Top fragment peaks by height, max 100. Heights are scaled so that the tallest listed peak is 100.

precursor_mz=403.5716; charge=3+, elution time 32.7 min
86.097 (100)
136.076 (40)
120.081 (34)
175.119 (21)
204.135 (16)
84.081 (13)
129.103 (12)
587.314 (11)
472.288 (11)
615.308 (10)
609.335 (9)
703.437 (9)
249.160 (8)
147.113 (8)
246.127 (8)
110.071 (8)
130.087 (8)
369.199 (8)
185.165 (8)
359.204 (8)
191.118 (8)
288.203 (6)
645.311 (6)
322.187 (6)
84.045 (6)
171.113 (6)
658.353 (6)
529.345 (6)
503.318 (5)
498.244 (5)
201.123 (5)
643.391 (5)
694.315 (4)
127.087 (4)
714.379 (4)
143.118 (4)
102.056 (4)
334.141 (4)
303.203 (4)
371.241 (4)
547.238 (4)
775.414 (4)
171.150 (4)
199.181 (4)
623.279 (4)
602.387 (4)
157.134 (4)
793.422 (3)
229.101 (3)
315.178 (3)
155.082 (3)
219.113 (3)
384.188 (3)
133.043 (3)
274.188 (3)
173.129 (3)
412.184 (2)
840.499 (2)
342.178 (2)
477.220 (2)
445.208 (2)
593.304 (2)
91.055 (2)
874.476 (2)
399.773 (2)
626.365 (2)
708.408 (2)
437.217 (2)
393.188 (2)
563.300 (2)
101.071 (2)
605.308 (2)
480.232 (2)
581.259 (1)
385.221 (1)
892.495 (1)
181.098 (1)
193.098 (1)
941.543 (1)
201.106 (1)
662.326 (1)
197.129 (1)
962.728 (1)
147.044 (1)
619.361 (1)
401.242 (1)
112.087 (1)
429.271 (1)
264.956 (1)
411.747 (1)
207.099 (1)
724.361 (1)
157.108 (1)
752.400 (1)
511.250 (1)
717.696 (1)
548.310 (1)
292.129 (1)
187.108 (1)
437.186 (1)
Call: IGPTHTVSLVGK
Match confidence: 99%
Elemental formula: C54H93N15O16; Calculated monoisotopic mass: 1207.6925 Da; Mass error: +0.4 ppm; Matched intensity: 38%; Protein match: Putative immunoglobulin domain superfamily (Sensory guidance protein) (A0A3Q0KT09); Taxon: Schistosoma mansoni
Assignments:
84.081: imm(K-NH3)
86.097: imm(L/I)
110.071: imm(H)
129.103: y1-H2O
130.087: y1-NH3
143.118: a2
147.113: y1
171.113: b2
187.108: y2-NH3
204.135: y2
303.203: y3
393.188: GPTH internal
401.242: TVSL internal
411.747: y8-H2O²⁺
437.217: PTHT internal
503.318: y5
548.310: y11²⁺
602.387: y6
703.437: y7
775.414: b8-H2O
793.422: b8
840.499: y8
941.543: y9
Likely co-fragmented peptide: C[+57.0215]LYQFEGHR (3+), giving y1 175.119, y3 369.199, b3 437.186, y4 498.244, y5 645.311

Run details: The biological material was derived from Schistosoma mansoni. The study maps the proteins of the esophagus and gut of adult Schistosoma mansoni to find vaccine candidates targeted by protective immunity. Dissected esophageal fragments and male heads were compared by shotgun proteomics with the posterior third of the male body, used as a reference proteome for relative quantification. Sample conditions: material: esophageal fragment; time: adult, 45 days after mouse infection. Proteolysis: trypsin.